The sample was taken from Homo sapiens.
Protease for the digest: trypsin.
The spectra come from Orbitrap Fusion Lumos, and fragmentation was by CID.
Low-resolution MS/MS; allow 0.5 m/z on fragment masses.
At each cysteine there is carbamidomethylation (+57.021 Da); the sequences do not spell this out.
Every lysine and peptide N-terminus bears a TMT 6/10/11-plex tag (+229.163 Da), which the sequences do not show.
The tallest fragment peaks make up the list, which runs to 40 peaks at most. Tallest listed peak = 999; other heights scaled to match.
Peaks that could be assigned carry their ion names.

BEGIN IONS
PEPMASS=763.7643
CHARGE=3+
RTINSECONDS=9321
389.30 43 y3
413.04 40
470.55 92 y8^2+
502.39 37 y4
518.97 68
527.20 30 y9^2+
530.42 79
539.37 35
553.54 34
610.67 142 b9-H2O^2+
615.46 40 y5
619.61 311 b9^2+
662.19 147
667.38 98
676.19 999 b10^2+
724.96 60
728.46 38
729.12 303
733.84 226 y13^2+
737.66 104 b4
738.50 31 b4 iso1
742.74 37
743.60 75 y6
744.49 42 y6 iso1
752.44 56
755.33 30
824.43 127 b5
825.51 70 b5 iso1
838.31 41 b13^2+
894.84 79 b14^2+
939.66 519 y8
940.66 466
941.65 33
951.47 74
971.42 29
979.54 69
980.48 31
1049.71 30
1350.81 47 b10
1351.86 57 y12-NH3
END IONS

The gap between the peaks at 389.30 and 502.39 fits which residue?
Difference 113.09, in line with leucine or isoleucine (L/I) (residue mass 113.08).

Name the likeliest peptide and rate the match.
  QHELSPDSNLPVQLLTIR (prob. 0.99)

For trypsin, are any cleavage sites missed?
None were missed.

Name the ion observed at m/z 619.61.
Ion: b9^2+. m/z: 619.61. Corresponds to the first 9 residues (QHELSPDSN), charge 2+.

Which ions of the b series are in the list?
b4, b5, b9, b10, b13 and b14.

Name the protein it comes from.
E3 ubiquitin-protein ligase TM129 (TMEM129, A0AVI4), residues 196 to 213.